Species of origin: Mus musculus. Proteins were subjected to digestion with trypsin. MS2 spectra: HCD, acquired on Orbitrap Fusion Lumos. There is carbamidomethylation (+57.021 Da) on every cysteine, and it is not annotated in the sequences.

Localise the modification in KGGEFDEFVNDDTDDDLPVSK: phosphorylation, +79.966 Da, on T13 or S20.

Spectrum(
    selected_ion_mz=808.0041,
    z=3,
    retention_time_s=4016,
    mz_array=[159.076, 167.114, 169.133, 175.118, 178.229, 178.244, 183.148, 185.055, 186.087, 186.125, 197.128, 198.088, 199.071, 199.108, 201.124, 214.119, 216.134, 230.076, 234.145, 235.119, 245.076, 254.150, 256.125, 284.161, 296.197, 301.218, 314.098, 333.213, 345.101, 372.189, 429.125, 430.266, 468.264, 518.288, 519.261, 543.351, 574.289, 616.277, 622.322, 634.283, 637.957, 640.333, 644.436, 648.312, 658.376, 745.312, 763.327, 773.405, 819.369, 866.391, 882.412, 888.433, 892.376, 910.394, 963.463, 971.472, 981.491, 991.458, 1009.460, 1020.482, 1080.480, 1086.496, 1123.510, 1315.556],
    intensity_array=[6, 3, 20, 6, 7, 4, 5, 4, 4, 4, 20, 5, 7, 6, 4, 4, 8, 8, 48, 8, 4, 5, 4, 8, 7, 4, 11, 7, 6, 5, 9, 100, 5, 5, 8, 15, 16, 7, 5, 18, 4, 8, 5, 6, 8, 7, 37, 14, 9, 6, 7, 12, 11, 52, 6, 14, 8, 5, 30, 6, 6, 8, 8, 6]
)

T13 is the modified position, so the peptide reads KGGEFDEFVNDDT(+79.97)DDDLPVSK. Placement on T13 fits y2 at 234.145, y4 at 430.266 and y5 at 543.351; placement on S20 does not.

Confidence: very high, 99%
What each peak is:
234.15	y2
333.21	y3
430.27	y4
543.35	y5
658.38	y6
773.41	y7
888.43	y8
186.13	b2
372.19	b4
519.26	b5
634.28	b6
763.33	b7
910.39	b8
1009.46	b9
1123.51	b10
216.13	y2-18
971.47	y9-98
1086.50	y10-98
1315.56	y12-98
616.28	b6-18
745.31	b7-18
892.38	b8-18
991.46	b9-18
169.13	internal PV-28
197.13	internal PV
214.12	internal VN
230.08	internal ND
245.08	internal DE
284.16	internal PVS
345.10	internal NDD